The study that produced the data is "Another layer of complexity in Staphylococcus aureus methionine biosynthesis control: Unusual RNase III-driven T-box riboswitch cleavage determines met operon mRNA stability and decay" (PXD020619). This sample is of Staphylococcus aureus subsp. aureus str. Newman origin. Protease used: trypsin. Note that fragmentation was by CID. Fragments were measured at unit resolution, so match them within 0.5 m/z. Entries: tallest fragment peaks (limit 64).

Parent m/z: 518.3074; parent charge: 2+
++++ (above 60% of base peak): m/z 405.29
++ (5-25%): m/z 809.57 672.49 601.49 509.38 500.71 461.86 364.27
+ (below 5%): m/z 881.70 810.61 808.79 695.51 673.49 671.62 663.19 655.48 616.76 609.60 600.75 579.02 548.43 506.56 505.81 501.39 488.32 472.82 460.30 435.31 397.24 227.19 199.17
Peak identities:
- y4, 488.32
- y5, 601.49
- y6, 672.49
- y7, 809.57
- y7++, 405.29
- y8++, 461.86
- b3, 364.27
- b4, 435.31
- b5, 548.43
- b6, 695.51
- a2, 199.17
- prec-H2O++, 509.38
- y6 iso1, 673.49
- y7 iso1, 810.61
ID: LLHAIFGEK[Label:13C(6)15N(2)] (very strong)
Theoretical neutral mass: 1034.6004 Da; Cleavages seen: 6 of 8; Measured neutral mass: 1034.600 Da; Residues the ladder does not order: G7-K9